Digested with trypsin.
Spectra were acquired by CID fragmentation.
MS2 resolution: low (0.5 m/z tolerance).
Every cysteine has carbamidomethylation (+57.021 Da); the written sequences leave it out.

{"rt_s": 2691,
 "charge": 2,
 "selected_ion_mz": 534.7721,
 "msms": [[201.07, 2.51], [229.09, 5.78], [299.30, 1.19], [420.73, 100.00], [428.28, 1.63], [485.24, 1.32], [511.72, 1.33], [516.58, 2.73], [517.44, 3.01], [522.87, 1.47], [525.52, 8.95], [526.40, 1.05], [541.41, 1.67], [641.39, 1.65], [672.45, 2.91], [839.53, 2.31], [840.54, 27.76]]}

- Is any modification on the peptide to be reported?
  Yes. Modification entry: a heavy SILAC label on R9.

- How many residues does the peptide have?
  It has 9 residues.

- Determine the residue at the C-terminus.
  Arginine, written R.

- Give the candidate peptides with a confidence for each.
  VEPAMIENR(+10)
Certainty: 99%
Next best: none found

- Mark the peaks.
  229.09 b2, 299.30 y2, 420.73 y7^2, 428.28 y3, 525.52 precursor-H2O^2, 641.39 b6, 672.45 y5, 840.54 y7

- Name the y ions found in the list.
  y2, y3, y5 and y7.